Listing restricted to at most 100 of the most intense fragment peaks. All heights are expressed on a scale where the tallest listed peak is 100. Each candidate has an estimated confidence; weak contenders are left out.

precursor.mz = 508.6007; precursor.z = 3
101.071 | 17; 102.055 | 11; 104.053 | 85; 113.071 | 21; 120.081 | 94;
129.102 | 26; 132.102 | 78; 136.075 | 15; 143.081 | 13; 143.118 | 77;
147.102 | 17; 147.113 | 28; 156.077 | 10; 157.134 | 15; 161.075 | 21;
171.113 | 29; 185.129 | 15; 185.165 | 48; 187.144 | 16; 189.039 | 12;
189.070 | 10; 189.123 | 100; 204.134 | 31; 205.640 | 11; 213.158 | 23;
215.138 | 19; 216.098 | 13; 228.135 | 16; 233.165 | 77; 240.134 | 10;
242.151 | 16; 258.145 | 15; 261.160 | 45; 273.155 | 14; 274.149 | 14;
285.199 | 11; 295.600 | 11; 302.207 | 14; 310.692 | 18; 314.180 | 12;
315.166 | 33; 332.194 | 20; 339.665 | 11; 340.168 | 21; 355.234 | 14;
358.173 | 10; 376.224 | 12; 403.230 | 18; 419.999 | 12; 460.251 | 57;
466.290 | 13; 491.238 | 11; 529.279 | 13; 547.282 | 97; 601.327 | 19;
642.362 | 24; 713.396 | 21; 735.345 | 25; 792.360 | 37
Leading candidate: LFITSGLGGMSGAQGK
Confidence in the match: 99%
Modified residues: none | Elemental formula: C66H110N18O21S | Theoretical neutral mass: 1522.7814 Da | Share of listed intensity explained: 59% | Bond coverage: 10 of 15
Fragment matches:
547.282  y(6)
120.081  immonium F
104.053  immonium M
233.165  a(2)
143.118  int. GL-CO
460.251  y(5)
261.160  b(2)
792.360  y(9)
315.166  y(3)-NH3
204.134  y(2)
171.113  int. GL
147.113  y(1)
129.102  y(1)-H2O
735.345  y(8)
161.075  int. GM-CO
332.194  y(3)
215.138  int. IT
403.230  y(4)
101.071  immonium Q
187.144  int. IT-CO
228.135  int. GLG
258.145  int. SGL
216.098  int. SGA
314.180  y(3)-H2O
339.665  y(7)++
189.070  int. GM
240.134  int. SGL-H2O

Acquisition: For digestion, trypsin was used. The fragmentation method was HCD, and the measurements were made on Q Exactive HF.